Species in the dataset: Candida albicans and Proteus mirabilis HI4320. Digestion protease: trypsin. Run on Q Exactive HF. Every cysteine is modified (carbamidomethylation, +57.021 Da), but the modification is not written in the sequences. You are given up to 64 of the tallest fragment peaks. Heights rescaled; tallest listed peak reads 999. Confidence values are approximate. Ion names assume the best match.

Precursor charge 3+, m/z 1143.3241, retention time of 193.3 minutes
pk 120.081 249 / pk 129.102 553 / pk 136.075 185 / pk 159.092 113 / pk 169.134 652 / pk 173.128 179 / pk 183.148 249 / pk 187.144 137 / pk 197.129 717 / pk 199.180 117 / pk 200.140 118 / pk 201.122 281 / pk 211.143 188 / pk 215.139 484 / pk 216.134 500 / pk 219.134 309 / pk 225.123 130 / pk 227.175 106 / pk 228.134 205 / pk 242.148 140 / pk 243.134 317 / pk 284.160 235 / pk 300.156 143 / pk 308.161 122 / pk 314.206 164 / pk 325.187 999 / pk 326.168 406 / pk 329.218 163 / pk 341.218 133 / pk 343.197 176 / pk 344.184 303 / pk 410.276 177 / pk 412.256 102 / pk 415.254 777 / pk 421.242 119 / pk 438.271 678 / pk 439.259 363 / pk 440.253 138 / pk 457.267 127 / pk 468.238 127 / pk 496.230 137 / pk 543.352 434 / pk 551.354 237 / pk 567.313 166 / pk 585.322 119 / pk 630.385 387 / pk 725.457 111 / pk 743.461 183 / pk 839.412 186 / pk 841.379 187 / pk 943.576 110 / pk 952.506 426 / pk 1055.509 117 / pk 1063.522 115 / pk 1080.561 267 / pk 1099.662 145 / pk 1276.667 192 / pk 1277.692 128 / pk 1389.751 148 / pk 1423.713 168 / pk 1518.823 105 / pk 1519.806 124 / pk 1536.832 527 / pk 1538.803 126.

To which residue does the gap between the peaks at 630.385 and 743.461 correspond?
It works out to 113.076, which fits leucine or isoleucine (L/I) (residue mass 113.084).

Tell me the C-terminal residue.
It is leucine or isoleucine (L/I).

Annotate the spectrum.
219.134 -> y2 +SL; 415.254 -> y4 +PV; 543.352 -> y5 +K; 630.385 -> y6 +S; 743.461 -> y7 +L; 943.576 -> y9 +SL; 1099.662 -> y11 +GV; 243.134 -> b2 +EL; 344.184 -> b3 +T; 457.267 -> b4 +L; 585.322 -> b5 +Q; 1080.561 -> b9; 1276.667 -> b11 +PV; 1423.713 -> b12 +F; 1536.832 -> b13 +I; 201.122 -> y2-H2O; 725.457 -> y7-H2O; 225.123 -> b2-H2O; 326.168 -> b3-H2O; 439.259 -> b4-H2O; 567.313 -> b5-H2O; 1063.522 -> b9-NH3; 1518.823 -> b13-H2O; 1519.806 -> b13-NH3; 1277.692 -> b23-H2O++; 215.139 -> a2; 169.134 -> internal PV-CO; 183.148 -> internal IP-CO; 197.129 -> internal PV; 199.180 -> internal LI-CO; 200.140 -> internal IN-CO; 211.143 -> internal IP; 216.134 -> internal SK; 227.175 -> internal LI; 228.134 -> internal IN; 242.148 -> internal LQ; 284.160 -> internal PVS; 300.156 -> internal LEG; 314.206 -> internal SLL; 325.187 -> internal PIN; 329.218 -> internal LSK; 341.218 -> internal INL; 343.197 -> internal TLQ; 412.256 -> internal SKPV; 438.271 -> internal IPIN; 440.253 -> internal TLQP; 496.230 -> internal PFNH; 551.354 -> internal PINLI; 120.081 -> imm(F)

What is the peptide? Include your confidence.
{"ELTLQPFNHPVFIPINLILEGVSLLSKPVSL": "confident"}

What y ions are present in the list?
y2, y4, y5, y6, y7, y9 and y11.

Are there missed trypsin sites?
No, none.

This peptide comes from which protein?
ATP synthase subunit a (atpB, B4F0E1, Proteus mirabilis), residues 180 to 210.

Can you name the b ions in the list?
b2, b3, b4, b5, b9, b11, b12 and b13.